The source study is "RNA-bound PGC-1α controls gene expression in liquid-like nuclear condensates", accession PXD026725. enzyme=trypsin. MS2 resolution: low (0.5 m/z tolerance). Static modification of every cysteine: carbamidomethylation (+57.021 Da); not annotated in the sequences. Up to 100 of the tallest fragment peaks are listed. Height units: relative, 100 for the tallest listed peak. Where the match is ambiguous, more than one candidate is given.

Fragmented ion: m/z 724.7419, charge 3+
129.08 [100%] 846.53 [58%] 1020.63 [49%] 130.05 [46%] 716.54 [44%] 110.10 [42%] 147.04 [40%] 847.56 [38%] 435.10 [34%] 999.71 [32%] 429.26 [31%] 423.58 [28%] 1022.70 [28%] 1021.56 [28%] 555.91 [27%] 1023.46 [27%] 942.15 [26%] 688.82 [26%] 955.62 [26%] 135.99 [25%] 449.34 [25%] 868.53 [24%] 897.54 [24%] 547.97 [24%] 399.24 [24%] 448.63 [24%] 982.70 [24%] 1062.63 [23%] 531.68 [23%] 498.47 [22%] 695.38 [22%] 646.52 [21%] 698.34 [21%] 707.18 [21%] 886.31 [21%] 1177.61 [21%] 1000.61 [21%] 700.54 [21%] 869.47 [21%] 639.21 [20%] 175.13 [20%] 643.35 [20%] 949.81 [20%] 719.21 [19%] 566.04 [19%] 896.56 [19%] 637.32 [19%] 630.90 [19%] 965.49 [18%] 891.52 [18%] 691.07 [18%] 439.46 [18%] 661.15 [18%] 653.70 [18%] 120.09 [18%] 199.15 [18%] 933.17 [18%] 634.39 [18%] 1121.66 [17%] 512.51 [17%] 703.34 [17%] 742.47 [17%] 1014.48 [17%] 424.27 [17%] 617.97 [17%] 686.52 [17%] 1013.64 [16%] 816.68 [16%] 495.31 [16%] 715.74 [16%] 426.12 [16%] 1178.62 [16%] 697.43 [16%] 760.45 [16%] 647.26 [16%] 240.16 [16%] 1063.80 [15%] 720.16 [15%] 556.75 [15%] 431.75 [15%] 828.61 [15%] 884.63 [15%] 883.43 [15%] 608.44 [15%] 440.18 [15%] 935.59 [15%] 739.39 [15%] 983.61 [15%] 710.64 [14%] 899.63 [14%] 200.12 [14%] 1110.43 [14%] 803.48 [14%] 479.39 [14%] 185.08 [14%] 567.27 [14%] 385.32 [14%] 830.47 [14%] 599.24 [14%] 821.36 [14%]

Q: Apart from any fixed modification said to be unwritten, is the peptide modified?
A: Nope.

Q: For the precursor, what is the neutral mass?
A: Multiplying (m/z − 1.00728) by 3 gives a neutral mass of 2171.204 Da.

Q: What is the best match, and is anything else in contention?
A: KPLRNTSVVDSEPVRFTVK - almost certain

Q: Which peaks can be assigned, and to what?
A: 147.04 (y1) | 846.53 (y7) | 1062.63 (y9) | 1177.61 (y10) | 1022.70 (y18++) | 495.31 (b4) | 399.24 (b7++) | 896.56 (b8) | 498.47 (b9++) | 555.91 (b10++) | 599.24 (b11++) | 129.08 (y1-H2O) | 1013.64 (b18++ or y18-H2O++) | 120.09 (immonium F) | 847.56 (y7 13C) | 1063.80 (y9 13C) | 1178.62 (y10 13C)

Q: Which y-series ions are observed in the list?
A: y1, y7, y9, y10 and y18.

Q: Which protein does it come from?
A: Nexilin (Nexn, Q7TPW1), residues 517 to 535.

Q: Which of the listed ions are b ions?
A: b4, b7, b8, b9, b10 and b11.

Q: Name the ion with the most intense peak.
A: The identity of the m/z 129.08 peak is y1-H2O: the last residue (K), charge 1+ after loss of water.